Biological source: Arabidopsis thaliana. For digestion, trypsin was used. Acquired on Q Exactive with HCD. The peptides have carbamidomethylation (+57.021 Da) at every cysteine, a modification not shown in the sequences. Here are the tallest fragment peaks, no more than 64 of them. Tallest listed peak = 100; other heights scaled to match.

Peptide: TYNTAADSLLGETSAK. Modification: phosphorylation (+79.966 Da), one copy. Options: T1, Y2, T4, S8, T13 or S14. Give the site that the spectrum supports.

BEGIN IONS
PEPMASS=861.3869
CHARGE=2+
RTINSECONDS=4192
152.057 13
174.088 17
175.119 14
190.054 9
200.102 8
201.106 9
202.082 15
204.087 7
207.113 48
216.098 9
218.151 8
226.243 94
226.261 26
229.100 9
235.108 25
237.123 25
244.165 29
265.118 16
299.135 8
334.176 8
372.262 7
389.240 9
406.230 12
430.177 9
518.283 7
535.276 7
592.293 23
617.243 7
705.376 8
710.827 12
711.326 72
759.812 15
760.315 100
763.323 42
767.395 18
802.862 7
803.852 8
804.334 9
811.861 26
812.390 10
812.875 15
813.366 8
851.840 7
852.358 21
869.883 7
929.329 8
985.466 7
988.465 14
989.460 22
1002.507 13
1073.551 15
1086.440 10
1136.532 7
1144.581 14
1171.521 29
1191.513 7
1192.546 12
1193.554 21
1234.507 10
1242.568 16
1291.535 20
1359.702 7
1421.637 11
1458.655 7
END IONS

TYNTAADS[Phospho]LLGETSAK, modified at S8. ion(s): y9 at 985.466, y11 at 1171.521 and y12 at 1242.568 | fits: S8 | does not fit: T4. The site that agrees with y4 at 406.230, y6 at 592.293 and y7 at 705.376 is S8 and not T13. Take b2 at 265.118, y11 at 1171.521 and y12 at 1242.568: this evidence fits S8 and not Y2.

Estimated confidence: confident, 99%
Assignments: 218.15 is y2, 237.12 is a2, 265.12 is b2, 406.23 is y4, 535.28 is y5, 592.29 is y6, 705.38 is y7, 812.39 is prec-H3PO4++, 985.47 is y9, 1002.51 is y10-H3PO4, 1073.55 is y11-H3PO4, 1144.58 is y12-H3PO4, 1171.52 is y11, 1242.57 is y12, 1359.70 is y14-H3PO4